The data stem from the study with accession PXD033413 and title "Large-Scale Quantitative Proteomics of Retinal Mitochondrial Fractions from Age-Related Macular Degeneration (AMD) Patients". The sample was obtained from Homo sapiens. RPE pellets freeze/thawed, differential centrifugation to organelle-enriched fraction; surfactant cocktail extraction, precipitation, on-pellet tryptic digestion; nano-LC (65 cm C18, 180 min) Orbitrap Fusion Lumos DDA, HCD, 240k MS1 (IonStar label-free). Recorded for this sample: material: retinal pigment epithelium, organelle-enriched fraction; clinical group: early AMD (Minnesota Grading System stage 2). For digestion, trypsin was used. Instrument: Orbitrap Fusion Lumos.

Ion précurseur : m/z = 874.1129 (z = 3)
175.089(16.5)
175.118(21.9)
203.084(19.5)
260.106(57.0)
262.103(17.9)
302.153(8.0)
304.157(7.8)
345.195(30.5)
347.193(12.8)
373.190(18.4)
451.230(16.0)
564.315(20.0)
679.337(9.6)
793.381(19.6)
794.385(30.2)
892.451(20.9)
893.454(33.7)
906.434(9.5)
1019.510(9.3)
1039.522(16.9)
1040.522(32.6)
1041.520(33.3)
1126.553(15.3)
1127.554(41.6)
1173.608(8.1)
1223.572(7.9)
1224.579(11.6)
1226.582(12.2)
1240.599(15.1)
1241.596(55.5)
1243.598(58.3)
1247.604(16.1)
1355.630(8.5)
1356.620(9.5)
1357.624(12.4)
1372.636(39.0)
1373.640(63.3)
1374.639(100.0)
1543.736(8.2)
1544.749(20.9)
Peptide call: SLPPVHIVAC(+57.02)ALDPMLDDSVMLAR
Posterior probability: 60%
Peak assignments:
175.118,y1+
564.315,b11-H2O++
906.434,y8+
1019.510,y9+
1247.604,y11+